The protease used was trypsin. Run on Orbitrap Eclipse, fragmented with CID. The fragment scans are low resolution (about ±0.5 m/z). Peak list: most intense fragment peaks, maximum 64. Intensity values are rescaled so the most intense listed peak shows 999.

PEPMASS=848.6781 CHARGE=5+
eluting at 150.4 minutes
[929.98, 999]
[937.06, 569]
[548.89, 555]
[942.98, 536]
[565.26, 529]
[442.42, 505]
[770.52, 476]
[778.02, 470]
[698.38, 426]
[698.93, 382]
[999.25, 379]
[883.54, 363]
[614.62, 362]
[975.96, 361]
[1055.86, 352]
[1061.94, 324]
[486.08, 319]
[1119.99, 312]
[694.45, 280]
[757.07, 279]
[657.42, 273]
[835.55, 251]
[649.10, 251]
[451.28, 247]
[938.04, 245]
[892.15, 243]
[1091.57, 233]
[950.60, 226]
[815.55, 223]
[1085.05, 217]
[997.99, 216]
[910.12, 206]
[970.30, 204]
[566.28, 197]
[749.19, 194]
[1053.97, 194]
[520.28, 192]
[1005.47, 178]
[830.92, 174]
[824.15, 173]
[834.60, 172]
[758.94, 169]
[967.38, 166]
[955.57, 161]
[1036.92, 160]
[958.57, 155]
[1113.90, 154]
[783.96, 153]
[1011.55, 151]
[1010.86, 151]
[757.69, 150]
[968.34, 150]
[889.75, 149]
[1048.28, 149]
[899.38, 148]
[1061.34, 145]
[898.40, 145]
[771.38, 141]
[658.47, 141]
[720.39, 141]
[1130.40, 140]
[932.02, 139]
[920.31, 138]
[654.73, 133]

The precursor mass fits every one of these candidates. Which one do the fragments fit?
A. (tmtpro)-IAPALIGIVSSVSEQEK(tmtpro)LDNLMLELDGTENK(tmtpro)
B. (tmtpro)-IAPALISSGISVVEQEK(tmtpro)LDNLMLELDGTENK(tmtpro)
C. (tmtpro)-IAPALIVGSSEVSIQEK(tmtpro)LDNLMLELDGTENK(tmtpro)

The answer is B, (tmtpro)-IAPALISSGISVVEQEK(tmtpro)LDNLMLELDGTENK(tmtpro). Matching b and y ions: 13 for A, 16 for B and 11 for C.

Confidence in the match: 0.99
Assignments: 451.28 is y1 | 565.26 is y2 | 566.28 is y2+i | 657.42 is b4 | 658.47 is b4+i | 694.45 is y3 | 770.52 is b5 | 771.38 is b5+i | 783.96 is y11²⁺ | 883.54 is b6 | 898.40 is y13²⁺ | 942.98 is y19³⁺ | 967.38 is y6 | 975.96 is y20³⁺ | 1061.94 is y23³⁺